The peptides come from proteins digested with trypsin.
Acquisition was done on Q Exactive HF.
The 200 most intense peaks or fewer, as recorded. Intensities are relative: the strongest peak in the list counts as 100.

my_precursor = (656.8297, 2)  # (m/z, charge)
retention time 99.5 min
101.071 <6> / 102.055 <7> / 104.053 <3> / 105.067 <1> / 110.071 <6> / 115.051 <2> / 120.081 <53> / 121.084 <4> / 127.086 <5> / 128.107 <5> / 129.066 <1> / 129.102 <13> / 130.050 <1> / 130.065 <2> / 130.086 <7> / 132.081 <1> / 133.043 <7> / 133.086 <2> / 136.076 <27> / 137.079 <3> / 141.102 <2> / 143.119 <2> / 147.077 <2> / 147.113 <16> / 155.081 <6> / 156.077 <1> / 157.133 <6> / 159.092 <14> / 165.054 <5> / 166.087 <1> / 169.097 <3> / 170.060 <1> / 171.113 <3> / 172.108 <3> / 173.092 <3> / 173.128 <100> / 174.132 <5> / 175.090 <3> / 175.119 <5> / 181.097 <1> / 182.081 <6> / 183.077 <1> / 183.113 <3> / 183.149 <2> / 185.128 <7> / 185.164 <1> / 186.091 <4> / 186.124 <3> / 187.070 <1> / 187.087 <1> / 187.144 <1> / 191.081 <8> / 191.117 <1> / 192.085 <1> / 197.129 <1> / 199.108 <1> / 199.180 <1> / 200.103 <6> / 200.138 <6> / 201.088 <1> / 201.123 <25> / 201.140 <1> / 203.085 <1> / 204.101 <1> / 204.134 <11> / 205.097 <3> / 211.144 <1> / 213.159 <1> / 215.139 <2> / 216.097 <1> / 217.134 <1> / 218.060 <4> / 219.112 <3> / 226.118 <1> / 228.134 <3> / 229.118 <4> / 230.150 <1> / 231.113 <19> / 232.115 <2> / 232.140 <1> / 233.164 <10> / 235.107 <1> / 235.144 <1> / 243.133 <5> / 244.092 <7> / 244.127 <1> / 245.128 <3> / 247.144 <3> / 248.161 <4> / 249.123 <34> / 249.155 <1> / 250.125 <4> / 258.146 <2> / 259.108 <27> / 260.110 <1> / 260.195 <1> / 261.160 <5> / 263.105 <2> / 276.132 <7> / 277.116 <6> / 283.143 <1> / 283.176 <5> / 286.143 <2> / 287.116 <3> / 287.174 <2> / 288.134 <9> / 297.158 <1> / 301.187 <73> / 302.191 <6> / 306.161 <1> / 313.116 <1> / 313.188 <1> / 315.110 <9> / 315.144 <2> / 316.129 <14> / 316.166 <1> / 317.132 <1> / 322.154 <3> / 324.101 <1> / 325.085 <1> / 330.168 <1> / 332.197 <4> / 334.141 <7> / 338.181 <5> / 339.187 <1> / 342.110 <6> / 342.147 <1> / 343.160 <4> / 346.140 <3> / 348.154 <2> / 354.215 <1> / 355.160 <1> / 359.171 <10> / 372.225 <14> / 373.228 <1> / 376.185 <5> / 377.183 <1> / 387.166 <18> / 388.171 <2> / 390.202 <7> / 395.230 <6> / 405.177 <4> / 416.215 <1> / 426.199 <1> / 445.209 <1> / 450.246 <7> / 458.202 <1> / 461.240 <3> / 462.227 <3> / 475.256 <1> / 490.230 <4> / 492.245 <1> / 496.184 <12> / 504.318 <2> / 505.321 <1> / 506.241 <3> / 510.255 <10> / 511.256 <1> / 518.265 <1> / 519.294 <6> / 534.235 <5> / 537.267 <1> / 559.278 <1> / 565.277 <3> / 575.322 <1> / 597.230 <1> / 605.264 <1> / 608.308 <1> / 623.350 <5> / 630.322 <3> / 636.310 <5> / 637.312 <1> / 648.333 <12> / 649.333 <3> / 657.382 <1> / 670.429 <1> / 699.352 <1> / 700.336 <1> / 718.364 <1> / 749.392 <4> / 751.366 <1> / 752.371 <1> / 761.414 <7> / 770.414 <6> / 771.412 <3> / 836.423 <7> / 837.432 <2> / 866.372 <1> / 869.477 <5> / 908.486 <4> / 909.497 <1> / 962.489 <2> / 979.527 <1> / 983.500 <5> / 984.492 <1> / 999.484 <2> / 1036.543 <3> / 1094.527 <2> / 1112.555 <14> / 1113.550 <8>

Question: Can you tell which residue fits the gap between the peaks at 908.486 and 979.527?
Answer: The peaks are 71.041 apart, matching alanine (A) with residue mass 71.037.

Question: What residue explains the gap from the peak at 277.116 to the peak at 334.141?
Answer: The peaks are 57.025 apart, matching glycine (G) with residue mass 57.021.

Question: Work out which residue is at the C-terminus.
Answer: Residue: lysine (K).

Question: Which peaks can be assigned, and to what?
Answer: 301.187 is y3, 120.081 is imm(F), 249.123 is a2, 259.108 is b2-H2O, 387.166 is b4-H2O, 147.113 is y1, 316.129 is b3-H2O, 372.225 is y4, 129.102 is y1-H2O, 648.333 is y6, 204.134 is y2, 510.255 is y10-NH3^2, 276.132 is int(FGA), 390.202 is int(FIE), 102.055 is a1, 761.414 is y7, 130.086 is y1-NH3, 334.141 is b3, 302.191 is y3+i, 519.294 is y5, 277.116 is b2, 534.235 is b5-H2O, 283.176 is y3-H2O, 908.486 is y8, 332.197 is int(AFI), 250.125 is a2+i, 405.177 is b4, 121.084 is imm(F)+i, 630.322 is y6-H2O, 186.124 is y2-H2O, 1036.543 is y10, 461.240 is int(AFIE), 649.333 is y6+i, 348.154 is int(EFA), 388.171 is b4-H2O+i, 962.489 is y9-NH3, 226.118 is int(APG), 909.497 is y8+i, 354.215 is y4-H2O, 445.209 is int(EFAP), 537.267 is int(FIEF), 377.183 is a4, 260.110 is b2-H2O+i, 373.228 is y4+i, 317.132 is b3-H2O+i, 316.166 is int(FAP), 979.527 is y9

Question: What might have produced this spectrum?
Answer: EFGAFIEFAPGK (prob. 99%)

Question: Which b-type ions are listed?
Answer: b2, b3 and b4.

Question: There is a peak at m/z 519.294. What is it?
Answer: m/z 519.294: y5, the last 5 residues (FAPGK), charge 1+.